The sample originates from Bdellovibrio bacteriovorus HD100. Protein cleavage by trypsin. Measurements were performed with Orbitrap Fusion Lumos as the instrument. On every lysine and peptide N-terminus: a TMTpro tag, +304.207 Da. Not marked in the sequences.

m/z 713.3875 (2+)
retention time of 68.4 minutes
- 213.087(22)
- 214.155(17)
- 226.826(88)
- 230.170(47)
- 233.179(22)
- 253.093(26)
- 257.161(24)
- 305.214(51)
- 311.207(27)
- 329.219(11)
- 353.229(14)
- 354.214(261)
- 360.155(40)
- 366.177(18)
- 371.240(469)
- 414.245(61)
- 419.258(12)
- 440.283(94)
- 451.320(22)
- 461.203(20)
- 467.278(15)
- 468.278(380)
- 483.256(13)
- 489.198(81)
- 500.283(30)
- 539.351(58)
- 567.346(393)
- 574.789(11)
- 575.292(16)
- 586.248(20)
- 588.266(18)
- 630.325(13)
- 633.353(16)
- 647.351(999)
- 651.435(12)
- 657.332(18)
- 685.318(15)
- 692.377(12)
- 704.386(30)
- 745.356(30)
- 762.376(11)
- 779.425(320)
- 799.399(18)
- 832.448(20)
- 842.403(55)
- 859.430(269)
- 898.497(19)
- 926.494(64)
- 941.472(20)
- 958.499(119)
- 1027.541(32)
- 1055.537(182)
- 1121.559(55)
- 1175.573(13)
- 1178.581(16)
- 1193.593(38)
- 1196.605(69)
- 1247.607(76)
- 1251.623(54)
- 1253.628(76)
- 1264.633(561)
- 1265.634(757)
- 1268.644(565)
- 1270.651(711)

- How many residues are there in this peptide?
  It contains 9 residues.

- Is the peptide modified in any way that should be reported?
  None to report.

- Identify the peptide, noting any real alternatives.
  * YVPDFEPVR [99%]

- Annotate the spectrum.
  213.09: internal PD, 257.16: y2-NH3, 305.21: whole tag, 353.23: y3-H2O, 354.21: y3-NH3, 360.16: internal PDF, 371.24: y3, 440.28: a1, 468.28: b1, 483.26: y4-NH3, 489.20: internal PDFE, 500.28: y4, 539.35: a2, 567.35: b2, 586.25: internal PDFEP, 630.33: y5-NH3, 647.35: y5, 685.32: internal PDFEPV, 704.39: prec-H2O++, 745.36: y6-NH3, 762.38: y6, 779.43: b4, 842.40: y7-NH3, 859.43: y7, 898.50: a5, 926.49: b5, 941.47: y8-NH3, 958.50: y8, 1027.54: a6, 1055.54: b6

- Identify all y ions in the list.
  y3, y4, y5, y6, y7 and y8.

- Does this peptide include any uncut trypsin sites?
  There are none.